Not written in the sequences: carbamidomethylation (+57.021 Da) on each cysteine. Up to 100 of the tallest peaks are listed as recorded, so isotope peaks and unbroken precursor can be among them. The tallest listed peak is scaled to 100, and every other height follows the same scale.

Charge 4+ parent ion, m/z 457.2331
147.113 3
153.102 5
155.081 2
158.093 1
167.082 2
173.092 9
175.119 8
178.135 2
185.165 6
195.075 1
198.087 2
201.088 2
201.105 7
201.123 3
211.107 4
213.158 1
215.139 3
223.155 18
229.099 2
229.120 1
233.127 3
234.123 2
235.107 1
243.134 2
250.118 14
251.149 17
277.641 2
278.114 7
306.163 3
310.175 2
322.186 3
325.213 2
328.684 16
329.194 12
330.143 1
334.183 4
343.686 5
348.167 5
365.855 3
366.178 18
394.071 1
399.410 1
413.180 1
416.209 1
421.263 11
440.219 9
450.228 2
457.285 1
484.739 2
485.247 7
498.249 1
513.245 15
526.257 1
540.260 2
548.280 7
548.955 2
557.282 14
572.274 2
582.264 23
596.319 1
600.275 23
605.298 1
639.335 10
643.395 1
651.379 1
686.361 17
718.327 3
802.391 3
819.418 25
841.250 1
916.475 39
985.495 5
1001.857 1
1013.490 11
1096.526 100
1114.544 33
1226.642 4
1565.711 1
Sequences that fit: {"HIDFSLQS[Dehydrated]PYGGGRPGR": "90%"}
PTMs: dehydration on S8
Formula: C81H120N26O23
Calculated mass: 1824.9020 Da
Precursor error: +0.7 ppm
Backbone bonds with an ion: 11 of 16
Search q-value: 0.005
Organism: Caenorhabditis elegans
Residues whose order the peaks leave open: H1-I2, G11-R14, P15-G16
Fragment matches: {"175.119": "y1", "329.194": "y3", "328.684": "y7^2", "819.418": "y8", "916.475": "y9", "306.163": "y9^3", "985.495": "y10", "557.282": "y11^2", "1226.642": "y12", "251.149": "b2", "366.178": "b3", "513.245": "b4", "600.275": "b5", "158.093": "y1-NH3", "639.335": "y7-NH3", "802.391": "y8-NH3", "450.228": "y9-NH3^2", "484.739": "y10-NH3^2", "1096.526": "y11-NH3", "548.280": "y11-H2O^2", "348.167": "b3-H2O", "582.264": "b5-H2O", "223.155": "a2", "155.081": "internal-PG", "167.082": "internal-S[Dehydrated]P", "198.087": "internal-QS[Dehydrated]", "201.123": "internal-SL", "229.120": "internal-ID", "235.107": "internal-FS", "278.114": "internal-YGG", "330.143": "internal-S[Dehydrated]PY"}

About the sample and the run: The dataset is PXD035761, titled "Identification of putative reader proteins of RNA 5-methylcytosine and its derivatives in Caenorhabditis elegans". Sample source (organism): Caenorhabditis elegans. The sample: material: whole worm lysate, RNA bait pulldown; time: gravid adult; medium: NGM plates with E. coli HB101. Digest: trypsin. Spectrometer: Q Exactive. Fragments with a clear isotope pattern were recalculated as singly charged ions.